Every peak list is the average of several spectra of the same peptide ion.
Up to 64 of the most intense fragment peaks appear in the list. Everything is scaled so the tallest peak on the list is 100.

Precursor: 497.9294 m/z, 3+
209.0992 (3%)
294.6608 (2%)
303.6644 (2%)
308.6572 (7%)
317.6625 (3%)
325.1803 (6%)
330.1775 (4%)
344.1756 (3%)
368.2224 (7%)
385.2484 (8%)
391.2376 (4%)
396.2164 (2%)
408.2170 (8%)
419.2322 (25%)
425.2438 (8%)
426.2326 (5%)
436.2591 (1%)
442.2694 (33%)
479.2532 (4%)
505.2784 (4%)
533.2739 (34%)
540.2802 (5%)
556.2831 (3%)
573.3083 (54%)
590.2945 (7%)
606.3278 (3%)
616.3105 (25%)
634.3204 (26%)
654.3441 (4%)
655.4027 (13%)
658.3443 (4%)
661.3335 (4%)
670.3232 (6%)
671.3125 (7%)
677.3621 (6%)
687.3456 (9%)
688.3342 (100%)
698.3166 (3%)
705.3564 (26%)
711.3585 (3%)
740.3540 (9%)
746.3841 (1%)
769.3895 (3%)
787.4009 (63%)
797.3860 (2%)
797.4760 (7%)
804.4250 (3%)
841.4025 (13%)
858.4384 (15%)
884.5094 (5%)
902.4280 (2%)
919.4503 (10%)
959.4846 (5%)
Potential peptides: {"HAPINTAVDMGPLR": "99%"}
Mods: none
Chemical formula: C64H106N20O19S
Protein match: ATP synthase epsilon chain, chloroplastic (atpE, P00835)
Protein positions: 37-50
Organism: Zea mays
Fragment assignments: y6+ at 688.33; y7+ at 787.40; y5+ at 573.31; b5+ at 533.27; y4+ at 442.27; b7+ at 705.36; b6+ at 634.32; b4+ at 419.23; b6-H2O+ at 616.31; y8+ at 858.44; y8-NH3+ at 841.40; b9+ at 919.45; b7-H2O+ at 687.35; y4-NH3+ at 425.24; y3+ at 385.25; y3-NH3+ at 368.22; b6-H2O++ at 308.66; y6-NH3+ at 671.31; y6-H2O+ at 670.32; a7+ at 677.36; internal-PIN at 325.18; internal-PINT at 426.23; y9+ at 959.48; a4+ at 391.24; a5+ at 505.28; a6+ at 606.33; y7-H2O+ at 769.39; b2+ at 209.10; y5-NH3+ at 556.28; b6++ at 317.66; b8+ at 804.43; b7-H2O++ at 344.18; internal-APIN at 396.22; b9-NH3+ at 902.43; p++ at 746.38

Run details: Species of origin: Zea mays. The peptide ions were fragmented by CID.